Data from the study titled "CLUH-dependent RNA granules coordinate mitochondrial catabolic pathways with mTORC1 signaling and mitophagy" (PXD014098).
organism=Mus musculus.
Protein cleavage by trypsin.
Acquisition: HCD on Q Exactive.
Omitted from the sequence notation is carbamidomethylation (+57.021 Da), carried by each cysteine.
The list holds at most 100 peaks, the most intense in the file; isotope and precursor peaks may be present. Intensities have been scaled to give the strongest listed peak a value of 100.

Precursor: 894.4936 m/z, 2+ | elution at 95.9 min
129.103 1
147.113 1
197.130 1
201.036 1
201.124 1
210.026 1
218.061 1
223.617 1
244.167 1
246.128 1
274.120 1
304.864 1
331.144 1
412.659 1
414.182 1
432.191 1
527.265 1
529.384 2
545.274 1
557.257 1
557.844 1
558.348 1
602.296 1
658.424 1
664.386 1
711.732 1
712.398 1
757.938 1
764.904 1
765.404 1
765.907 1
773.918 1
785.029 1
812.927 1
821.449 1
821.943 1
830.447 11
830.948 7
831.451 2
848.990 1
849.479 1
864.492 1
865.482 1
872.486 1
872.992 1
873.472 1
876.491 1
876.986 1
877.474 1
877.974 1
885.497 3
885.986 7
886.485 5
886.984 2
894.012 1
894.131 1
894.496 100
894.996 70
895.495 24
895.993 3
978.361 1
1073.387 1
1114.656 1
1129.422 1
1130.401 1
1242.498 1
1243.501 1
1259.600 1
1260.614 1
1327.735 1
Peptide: CLGLTEAQTRELRLK
Confidence: almost certain, 99%
Modifications: only the fixed ones
Molecular formula: C75H134N24O24S
Calculated mass: 1786.9724 Da
Explained intensity: 88%
Protein match: Carbamoyl-phosphate synthase [ammonia], mitochondrial (Cps1, Q8C196)
Species: Mus musculus
Order taken from the database: C1-L2, L4-T5, A7-R10, L12-R13
Marked peaks:
mz,ion
129.103,y1-H2O
147.113,y1
246.128,a2
274.120,b2
331.144,b3
527.265,b5-H2O
529.384,y4
545.274,b5
557.844,y9²⁺
558.348,y9²⁺+i
658.424,y5
757.938,y13²⁺
764.904,b13²⁺
765.404,b13²⁺+i
765.907,b13²⁺+2i
812.927,b14-NH3²⁺
821.449,b14²⁺
885.497,precursor-H2O²⁺
885.986,precursor-NH3²⁺
886.485,precursor-NH3²⁺+i
886.984,precursor-NH3²⁺+2i
894.496,precursor²⁺
894.996,precursor²⁺+i
895.495,precursor²⁺+2i
895.993,precursor²⁺+3i
1114.656,y9
1259.600,b11
1260.614,b11+i
1327.735,y11-NH3